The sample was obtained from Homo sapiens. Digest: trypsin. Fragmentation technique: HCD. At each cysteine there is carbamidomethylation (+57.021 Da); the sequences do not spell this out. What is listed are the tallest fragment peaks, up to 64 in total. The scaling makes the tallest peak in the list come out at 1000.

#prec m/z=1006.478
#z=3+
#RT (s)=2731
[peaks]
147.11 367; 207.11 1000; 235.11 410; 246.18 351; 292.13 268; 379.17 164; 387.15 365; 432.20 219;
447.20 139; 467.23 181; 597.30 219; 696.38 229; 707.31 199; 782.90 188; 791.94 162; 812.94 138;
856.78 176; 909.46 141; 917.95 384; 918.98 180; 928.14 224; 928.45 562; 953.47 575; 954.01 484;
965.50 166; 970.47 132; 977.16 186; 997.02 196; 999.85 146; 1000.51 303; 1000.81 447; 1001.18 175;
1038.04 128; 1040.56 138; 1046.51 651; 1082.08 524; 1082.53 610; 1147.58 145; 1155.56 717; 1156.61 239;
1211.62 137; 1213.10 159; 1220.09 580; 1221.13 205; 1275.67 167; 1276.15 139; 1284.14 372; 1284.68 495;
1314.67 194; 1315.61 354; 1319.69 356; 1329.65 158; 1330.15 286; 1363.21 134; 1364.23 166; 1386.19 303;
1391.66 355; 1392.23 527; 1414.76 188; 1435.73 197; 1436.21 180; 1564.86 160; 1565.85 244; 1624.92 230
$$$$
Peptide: SFGSAQEFAWAHDSSEYAIRESNSIVK as its M+1 isotope, 90%
Formula: C133H194N36O45
Monoisotopic mass: 3015.3999 Da
Matched intensity: 37%
Backbone bonds with an ion: 11 of 26
Protein match: Coatomer subunit beta' (COPB2, P35606)
Protein's organism: Homo sapiens
Residues whose order the peaks leave open: S1-F2, F8-A9, H12-I25
Assigned peaks: {"207.11": "a2+", "1155.56": "y20++", "1046.51": "y18++", "1220.09": "y21++", "953.47": "y17++", "235.11": "b2+", "917.95": "y16++", "1284.14": "y22++", "147.11": "y1+", "1391.66": "y25++", "246.18": "y2+", "292.13": "b3+", "432.20": "b5-H2O+", "707.31": "b7+", "782.90": "y14-H2O++", "379.17": "b4+"}